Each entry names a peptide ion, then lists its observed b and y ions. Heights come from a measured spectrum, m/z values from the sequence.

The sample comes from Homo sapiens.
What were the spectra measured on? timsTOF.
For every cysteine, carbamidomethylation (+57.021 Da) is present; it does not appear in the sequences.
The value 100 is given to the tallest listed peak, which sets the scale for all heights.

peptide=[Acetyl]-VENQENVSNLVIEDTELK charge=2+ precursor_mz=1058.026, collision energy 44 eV
260.20, 33.7 = y2
271.13, 51.4 = b2
385.17, 32.5 = b3
389.24, 18.0 = y3
513.23, 33.1 = b4
605.31, 44.3 = y5
642.27, 11.8 = b5
734.36, 25.1 = y6
756.32, 36.5 = b6
847.44, 45.5 = y7
855.38, 100.0 = b7
942.42, 14.2 = b8
946.51, 36.8 = y8
1056.46, 19.2 = b9
1059.59, 18.3 = y9
1169.54, 19.5 = b10
1173.64, 14.2 = y10
1260.67, 45.5 = y11
1268.61, 23.2 = b11
1359.74, 17.3 = y12
1381.70, 16.4 = b12
1473.78, 18.0 = y13
1510.74, 14.2 = b13

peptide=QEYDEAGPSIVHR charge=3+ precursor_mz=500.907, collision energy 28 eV
206.13, 3.8 = y3^2+
258.11, 3.4 = b2
262.67, 2.3 = y4^2+
306.18, 3.1 = y5^2+
312.18, 19.7 = y2
354.71, 31.5 = y6^2+
383.22, 12.3 = y7^2+
411.25, 70.5 = y3
418.74, 1.6 = y8^2+
421.17, 1.7 = b3
483.26, 2.3 = y9^2+
524.33, 51.7 = y4
536.20, 1.6 = b4
540.78, 1.1 = y10^2+
611.36, 100.0 = y5
622.31, 2.2 = y11^2+
663.80, 2.4 = b12^2+
686.83, 1.7 = y12^2+
708.42, 31.1 = y6
736.28, 1.6 = b6
765.44, 18.3 = y7
793.30, 1.0 = b7
836.47, 2.0 = y8
977.38, 2.1 = b9
1090.47, 2.1 = b10
1189.54, 0.8 = b11

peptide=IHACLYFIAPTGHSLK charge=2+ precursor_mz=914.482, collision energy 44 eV
251.15, 100.0 = b2
322.19, 17.9 = b3
482.22, 44.3 = b4
541.31, 48.6 = y5
595.30, 69.3 = b5
739.41, 47.1 = y7
758.37, 67.1 = b6
810.45, 30.7 = y8
905.43, 36.4 = b7
923.53, 27.1 = y9
1018.52, 35.7 = b8
1070.60, 22.9 = y10
1233.66, 22.1 = y11
1287.66, 25.7 = b11
1346.75, 22.1 = y12
1506.78, 30.0 = y13
1577.81, 30.0 = y14

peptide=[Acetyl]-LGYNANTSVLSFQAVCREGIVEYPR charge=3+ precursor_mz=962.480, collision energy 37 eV
962.46, 9.1 = b9
962.47, 38.4 = b17^2+
962.49, 100.0 = y16^2+
962.49, 91.3 = y8
1278.63, 14.6 = y10

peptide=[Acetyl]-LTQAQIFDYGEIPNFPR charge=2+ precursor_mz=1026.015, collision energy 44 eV
272.17, 42.0 = y2
385.21, 24.5 = b3
456.25, 87.7 = b4
533.28, 47.3 = y4
584.30, 30.9 = b5
630.34, 100.0 = y5
697.39, 28.7 = b6
743.42, 53.2 = y6
844.46, 47.3 = b7
872.46, 47.9 = y7
929.48, 36.7 = y8
959.48, 23.4 = b8
1092.55, 51.1 = y9
1122.55, 20.7 = b9
1179.57, 17.6 = b10
1207.57, 21.3 = y10
1308.61, 33.0 = b11
1354.64, 24.5 = y11
1421.69, 28.7 = b12
1467.73, 18.6 = y12
1595.79, 18.6 = y13
1666.82, 17.6 = y14

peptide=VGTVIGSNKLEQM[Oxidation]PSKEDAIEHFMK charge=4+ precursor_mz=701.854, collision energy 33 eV
258.14, 95.0 = b3
357.21, 67.6 = b4
425.22, 36.7 = y3
470.30, 61.1 = b5
562.28, 61.9 = y4
691.32, 55.4 = y5
716.35, 69.0 = y12^2+
789.87, 84.2 = y13^2+
804.41, 69.8 = y6
853.90, 38.8 = y14^2+
856.49, 27.3 = b9
875.44, 44.6 = y7
918.42, 61.9 = y15^2+
965.48, 100.0 = b18^2+
974.96, 25.9 = y16^2+
990.47, 59.7 = y8
1096.03, 48.2 = y18^2+
1139.55, 61.9 = y19^2+
1168.06, 41.7 = y20^2+
1431.69, 24.5 = y12
1578.73, 33.1 = y13

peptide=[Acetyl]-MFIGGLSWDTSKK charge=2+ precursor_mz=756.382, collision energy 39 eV
275.21, 13.7 = y2
321.13, 100.0 = b2
434.21, 23.0 = b3
463.29, 20.0 = y4
491.23, 13.7 = b4
548.25, 38.5 = b5
578.31, 23.3 = y5
748.37, 35.2 = b7
764.39, 27.4 = y6
851.43, 38.2 = y7
964.51, 27.0 = y8
1021.53, 21.1 = y9
1078.55, 75.9 = y10
1191.64, 11.5 = y11

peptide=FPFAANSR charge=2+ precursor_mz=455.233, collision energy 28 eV
245.13, 5.8 = b2
262.15, 2.1 = y2
376.19, 2.8 = y3
392.20, 2.6 = b3
447.23, 20.1 = y4
463.23, 3.1 = b4
518.27, 58.0 = y5
534.27, 1.6 = b5
648.31, 1.5 = b6
665.34, 100.0 = y6
735.35, 1.3 = b7
762.39, 32.1 = y7

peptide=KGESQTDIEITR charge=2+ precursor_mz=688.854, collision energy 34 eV
276.17, 50.2 = y2
315.17, 42.8 = b3
389.25, 29.6 = y3
402.20, 48.8 = b4
518.29, 65.0 = y4
530.26, 35.0 = b5
631.30, 27.6 = b6
631.38, 53.2 = y5
746.33, 100.0 = b7
746.40, 60.1 = y6
847.45, 20.7 = y7
859.42, 16.7 = b8
975.51, 42.4 = y8
988.46, 18.2 = b9
1062.54, 39.9 = y9
1101.54, 19.2 = b10
1191.59, 23.6 = y10
1202.59, 21.7 = b11
1248.61, 41.4 = y11

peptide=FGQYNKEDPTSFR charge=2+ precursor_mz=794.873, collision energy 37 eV
333.16, 43.1 = b3
496.22, 71.5 = b4
607.32, 100.0 = y5
610.26, 39.0 = b5
722.35, 93.5 = y6
738.36, 37.4 = b6
851.39, 91.8 = y7
979.48, 53.7 = y8
982.43, 65.9 = b8
1093.53, 35.8 = y9